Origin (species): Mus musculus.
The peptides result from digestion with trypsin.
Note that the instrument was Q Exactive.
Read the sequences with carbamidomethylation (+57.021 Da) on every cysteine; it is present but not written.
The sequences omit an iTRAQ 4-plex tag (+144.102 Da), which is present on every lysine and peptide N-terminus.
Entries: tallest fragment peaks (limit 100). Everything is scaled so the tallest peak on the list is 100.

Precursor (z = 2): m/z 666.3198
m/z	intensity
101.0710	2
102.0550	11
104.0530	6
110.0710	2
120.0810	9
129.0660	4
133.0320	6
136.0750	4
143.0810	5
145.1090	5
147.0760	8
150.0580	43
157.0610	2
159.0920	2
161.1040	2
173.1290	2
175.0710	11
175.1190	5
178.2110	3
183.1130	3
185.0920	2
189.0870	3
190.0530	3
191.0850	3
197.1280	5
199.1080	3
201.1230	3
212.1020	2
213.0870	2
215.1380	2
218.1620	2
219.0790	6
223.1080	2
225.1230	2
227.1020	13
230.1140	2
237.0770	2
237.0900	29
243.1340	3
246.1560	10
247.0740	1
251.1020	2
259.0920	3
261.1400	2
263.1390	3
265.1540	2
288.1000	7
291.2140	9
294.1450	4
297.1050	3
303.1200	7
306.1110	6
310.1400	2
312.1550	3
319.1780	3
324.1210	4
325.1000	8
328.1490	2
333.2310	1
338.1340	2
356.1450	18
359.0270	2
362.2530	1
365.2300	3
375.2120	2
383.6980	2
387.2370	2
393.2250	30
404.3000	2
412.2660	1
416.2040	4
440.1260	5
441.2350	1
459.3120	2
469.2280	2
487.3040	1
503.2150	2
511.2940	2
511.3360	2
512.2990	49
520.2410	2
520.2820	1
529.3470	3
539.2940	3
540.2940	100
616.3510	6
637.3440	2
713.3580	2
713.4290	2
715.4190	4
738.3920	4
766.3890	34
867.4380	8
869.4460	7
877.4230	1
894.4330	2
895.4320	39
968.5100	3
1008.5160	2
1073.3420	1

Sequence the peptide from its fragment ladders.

The uncharged mass of the precursor at m/z 666.3198 (2+) is 1330.625 Da.

y ladder from the C-terminus, baseline water + proton = 19.018:
y1 150.0580: +131.0402 = M
y2 237.0900: +87.0320 = S
y3 324.1210: +87.0310 = S
Mass difference, last y ion to MH+: 1007.51 = a gap, not read here

b ladder, read from the N-terminal end, beginning with a proton (1.007):
b1 246.1560: +245.1487 = T with the terminal +144.10
b2 393.2250: +147.0690 = F
b3 540.2940: +147.0690 = F
b4 637.3440: +97.0500 = P
b5 766.3890: +129.0450 = E
b6 895.4320: +129.0430 = E
b7 1008.5160: +113.0840 = L/I
Remainder from the last b ion to MH+ minus water: 305.11 = a gap, not read here

Matched to TFFPEEISSM, 1330.624 Da calc. Caveat: nothing in these steps tells L from I.

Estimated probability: 0.99
Peak annotations: [(102.0550, "Imm-E"), (104.0530, "Imm-M"), (120.0810, "Imm-F"), (145.1090, "cleaved tag"), (147.0760, "int SS-CO"), (150.0580, "y1"), (157.0610, "int SS-H2O"), (173.1290, "int IS-CO"), (175.0710, "int SS"), (183.1130, "int IS-H2O"), (199.1080, "int PE-CO"), (201.1230, "int IS"), (215.1380, "int EI-CO"), (218.1620, "a1"), (219.0790, "y2-H2O"), (225.1230, "int EI-H2O"), (227.1020, "int PE"), (237.0900, "y2"), (243.1340, "int EI"), (246.1560, "b1"), (259.0920, "int EE"), (306.1110, "y3-H2O"), (324.1210, "y3"), (338.1340, "int PEE-H2O"), (356.1450, "int PEE"), (365.2300, "a2"), (375.2120, "b2-H2O"), (393.2250, "b2"), (469.2280, "int PEEI"), (503.2150, "int FPEE"), (512.2990, "a3"), (540.2940, "b3"), (637.3440, "b4"), (738.3920, "a5"), (766.3890, "b5"), (867.4380, "a6"), (877.4230, "b6-H2O"), (895.4320, "b6"), (1008.5160, "b7")]